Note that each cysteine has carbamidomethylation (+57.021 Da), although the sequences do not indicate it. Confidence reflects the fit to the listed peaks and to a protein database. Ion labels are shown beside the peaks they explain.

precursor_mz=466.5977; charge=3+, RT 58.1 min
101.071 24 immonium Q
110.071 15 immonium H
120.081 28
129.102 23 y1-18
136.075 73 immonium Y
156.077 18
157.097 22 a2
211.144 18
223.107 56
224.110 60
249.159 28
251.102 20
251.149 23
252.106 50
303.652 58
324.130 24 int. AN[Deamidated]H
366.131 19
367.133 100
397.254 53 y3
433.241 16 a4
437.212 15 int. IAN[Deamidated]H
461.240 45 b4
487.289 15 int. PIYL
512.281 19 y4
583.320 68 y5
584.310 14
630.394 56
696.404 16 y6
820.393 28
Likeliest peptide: SPIYLQIAN[Deamidated]HIK - probable, 85%
Modified residues: deamidation on N9; Chemical formula: C65H104N16O18; Calculated monoisotopic mass: 1396.7715 Da; Mass error: -0.1 ppm; Intensity explained: 42%; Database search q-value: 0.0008; Protein: GntR family transcriptional regulator (IGS65_002340, A0AAX1K3N4); Location: 9-20; Protein's organism: Streptococcus mutans; Precursor neutral mass: 1396.771 Da

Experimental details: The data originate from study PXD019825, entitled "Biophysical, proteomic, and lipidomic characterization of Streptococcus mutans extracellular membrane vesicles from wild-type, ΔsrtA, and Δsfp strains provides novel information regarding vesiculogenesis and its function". The biological source of the sample is Streptococcus mutans serotype C. Bligh and Dyer protein extraction, trypsin/Lys-C digestion, nanoLC on C18 with a 260 min gradient, Q Exactive HF Orbitrap, label-free, data-dependent acquisition. Recorded for this sample: material: cytoplasmic membrane; medium: Terleckyj defined medium; genotype: sfp deletion. Protein cleavage by trypsin. The spectra were recorded on Q Exactive HF.